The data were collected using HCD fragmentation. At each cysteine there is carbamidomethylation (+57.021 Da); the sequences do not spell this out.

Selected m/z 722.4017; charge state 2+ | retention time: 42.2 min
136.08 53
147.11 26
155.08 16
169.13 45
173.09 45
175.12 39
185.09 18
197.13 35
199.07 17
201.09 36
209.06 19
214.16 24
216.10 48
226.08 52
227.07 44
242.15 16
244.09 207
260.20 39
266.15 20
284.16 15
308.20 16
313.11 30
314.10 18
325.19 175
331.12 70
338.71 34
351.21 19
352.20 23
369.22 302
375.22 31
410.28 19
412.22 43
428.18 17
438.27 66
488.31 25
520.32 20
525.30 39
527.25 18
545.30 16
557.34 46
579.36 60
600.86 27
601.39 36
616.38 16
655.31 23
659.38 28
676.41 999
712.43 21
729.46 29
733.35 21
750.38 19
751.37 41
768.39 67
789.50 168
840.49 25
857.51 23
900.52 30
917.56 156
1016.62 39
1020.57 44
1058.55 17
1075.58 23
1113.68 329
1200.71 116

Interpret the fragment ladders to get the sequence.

Since the precursor at m/z 722.4017 has charge 2+, its neutral mass is 1442.789 Da.

y ladder, read from the C-terminal end, beginning with water plus a proton (19.018):
y1 175.12: +156.10 = R
y3 369.22: +194.10 = a gap (could be G + H, or P + P, in either order)
y5 579.36: +210.14 = a gap (could be L/I + P, in either order)
y6 676.41: +97.05 = P
y7 789.50: +113.09 = L/I
y8 917.56: +128.06 = Q
y9 1016.62: +99.06 = V
y10 1113.68: +97.06 = P
y11 1200.71: +87.03 = S
The last y ion falls 243.09 short of MH+, which corresponds to a gap (could be D + Q, or E + N, or G + W, in either order)

With a proton (1.007) as the starting point, the b ladder from the N-terminus reads:
b2 244.09: +243.08 = a gap (could be D + Q, or E + N, or G + W, in either order)
b3 331.12: +87.03 = S
b4 428.18: +97.06 = P
b5 527.25: +99.07 = V
b6 655.31: +128.06 = Q
b7 768.39: +113.08 = L/I
b? 1075.58: +307.19 = an open gap
What remains between the final b ion and the whole peptide (MH+, less water)? 350.21 = an open gap

Reading, N- to C-terminus: <243.08>SPVQLP<210.14><194.10>R (unresolved stretches are given as masses). Mass does not tell L from I, so L stands for either.

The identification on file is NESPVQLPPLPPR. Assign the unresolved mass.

Gap 243.08 -> NE (243.086)
Gap 210.14 -> PL (210.137)
Gap 194.10 -> PP (194.106)
Total: 1442.788 Da calculated, 1442.789 Da from the precursor.

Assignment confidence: 0.99
Assigned peaks: 676.41 y6, 1113.68 y10, 369.22 y3, 244.09 b2, 325.19 int PVQ, 789.50 y7, 917.56 y8, 1200.71 y11, 331.12 b3, 768.39 b7, 438.27 int PVQL, 579.36 y5, 226.08 b2-H2O, 216.10 a2, 557.34 y10(2+), 169.13 int PV-CO, 227.07 b2-NH3, 412.22 int SPVQ, 751.37 b7-NH3, 1016.62 y9, 175.12 y1, 197.13 int PV, 338.71 y6(2+), 313.11 b3-H2O, 659.38 y6-NH3, 600.86 y11(2+), 214.16 int QL-CO, 352.20 y3-NH3, 655.31 b6, 1075.58 b10, 266.15 int SPV-H2O, 750.38 b7-H2O, 351.21 y3-H2O, 185.09 int SP, 527.25 b5, 314.10 b3-NH3, 1058.55 b10-NH3, 428.18 b4, 308.20 int LPP, 242.15 int QL, 284.16 int SPV